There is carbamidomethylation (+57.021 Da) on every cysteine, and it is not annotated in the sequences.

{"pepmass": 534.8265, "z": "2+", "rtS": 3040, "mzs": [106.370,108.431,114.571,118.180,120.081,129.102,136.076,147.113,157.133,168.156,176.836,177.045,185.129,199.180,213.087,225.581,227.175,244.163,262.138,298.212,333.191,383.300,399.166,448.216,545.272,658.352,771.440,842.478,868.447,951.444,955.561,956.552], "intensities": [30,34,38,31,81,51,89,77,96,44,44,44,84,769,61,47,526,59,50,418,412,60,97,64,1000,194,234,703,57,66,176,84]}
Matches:
1. ILALLPDWK [99%]
Mods: none | Formula: C53H85N11O12 | Theoretical neutral mass: 1067.6379 Da | Mass error: +0.5 ppm | Intensity explained: 85% | Source protein: Oligopeptide transporter 1 (OPT1, P40897) | Taxon: Saccharomyces cerevisiae | Precursor neutral mass: 1067.638 Da | Residues whose order the peaks leave open: none
What each peak is: 129.102 (y1-H2O), 147.113 (y1), 157.133 (internal LA-CO), 185.129 (internal LA), 199.180 (a2), 213.087 (internal PD), 227.175 (b2), 298.212 (b3), 333.191 (y2), 399.166 (internal PDW), 448.216 (y3), 545.272 (y4), 658.352 (y5), 771.440 (y6), 842.478 (y7), 955.561 (y8)

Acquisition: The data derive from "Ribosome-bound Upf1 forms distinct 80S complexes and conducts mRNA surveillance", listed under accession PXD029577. Material from Saccharomyces cerevisiae was analysed. Sample details: method: Orbitrap Fusion Lumos, C-terminal FLAG tag dataset. The proteins were cleaved with trypsin.